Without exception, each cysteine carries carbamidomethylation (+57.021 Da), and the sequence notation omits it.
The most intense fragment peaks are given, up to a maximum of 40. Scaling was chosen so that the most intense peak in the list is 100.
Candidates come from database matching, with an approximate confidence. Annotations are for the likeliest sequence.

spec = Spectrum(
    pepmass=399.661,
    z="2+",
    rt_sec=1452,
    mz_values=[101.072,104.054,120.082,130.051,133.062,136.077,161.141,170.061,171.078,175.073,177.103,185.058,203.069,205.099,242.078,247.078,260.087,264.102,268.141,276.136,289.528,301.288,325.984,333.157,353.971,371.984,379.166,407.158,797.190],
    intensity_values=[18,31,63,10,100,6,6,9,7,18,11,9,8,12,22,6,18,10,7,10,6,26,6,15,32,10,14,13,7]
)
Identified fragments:
133.062,y(1) +N
264.102,y(2) +M
203.069,b(2) +DS
260.087,b(3) +G
407.158,b(4) +F
247.078,y(2)-NH3
185.058,b(2)-H2O
242.078,b(3)-H2O
175.073,a(2)
379.166,a(4)
177.103,internal GF-CO
205.099,internal GF
276.136,internal FQ
333.157,internal GFQ
101.072,immonium Q
104.054,immonium M
120.082,immonium F
Proposed peptides:
  DSGFQMN - 98%
Modified residues: none | Molecular formula: C32H47N9O13S | Monoisotopic mass: 797.3014 Da | Matched intensity: 74% | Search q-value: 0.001 | Species: Homo sapiens | Neutral mass: 797.307 Da | Specificity: one end was not made by the enzyme | Order not fixed by the main ion series: D1-S2

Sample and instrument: Derived from Homo sapiens. Conditions of this sample: material: explant culture medium; clinical group: normal (Collins grade 0-1); treatment: no treatment; time: pooled medium days 3-21; medium: low-glucose phenol red-free DMEM. The protease used was trypsin. Instrument: Q Exactive HF-X (fragmentation by HCD).